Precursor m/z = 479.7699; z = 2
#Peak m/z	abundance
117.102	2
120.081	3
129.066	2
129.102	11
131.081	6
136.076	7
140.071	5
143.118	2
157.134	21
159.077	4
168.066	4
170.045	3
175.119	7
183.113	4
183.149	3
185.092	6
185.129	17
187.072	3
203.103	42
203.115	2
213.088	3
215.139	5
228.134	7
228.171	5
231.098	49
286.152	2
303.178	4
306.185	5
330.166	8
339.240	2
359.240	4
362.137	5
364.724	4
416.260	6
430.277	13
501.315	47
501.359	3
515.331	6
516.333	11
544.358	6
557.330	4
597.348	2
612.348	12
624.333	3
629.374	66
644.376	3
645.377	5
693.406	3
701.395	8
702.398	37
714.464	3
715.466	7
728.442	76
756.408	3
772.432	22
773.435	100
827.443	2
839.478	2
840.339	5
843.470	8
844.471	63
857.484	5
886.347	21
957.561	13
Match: TEVQAARAL
Probability correct: 0.99
Other possibilities: nothing close
Bonds covered: 8 of 8
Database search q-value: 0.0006
Neutral mass: 957.525 Da
Fragment ions: y3 (359.24) | y4 (430.28) | y5 (501.32) | y6 (629.37) | y7 (728.44) | y7²⁺ (364.72) | y8 (857.48) | b2 (231.10) | b3 (330.17) | b7 (756.41) | b8 (827.44) | y6-NH3 (612.35) | y8-H2O (839.48) | b2-H2O (213.09) | a2 (203.10) | internal-VQ (228.13)
Looks chimeric with: IAAGEVIQR, 2+, precursor 478.78. Ions: y1 (175.12) | b2 (185.13) | y2 (303.18) | y3 (416.26) | y4 (515.33) | y5 (644.38) | y6 (701.40) | y7 (772.43) | y8 (843.47)

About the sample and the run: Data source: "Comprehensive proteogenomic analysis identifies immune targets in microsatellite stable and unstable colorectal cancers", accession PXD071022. Source species: Homo sapiens. Recorded for this sample: material: primary tumor tissue (colon); clinical group: colorectal adenocarcinoma; extract: HLA class I peptides (W6/32 immunoprecipitation). Note that the peptides were measured with no protease digestion. The instrument was Orbitrap Ascend.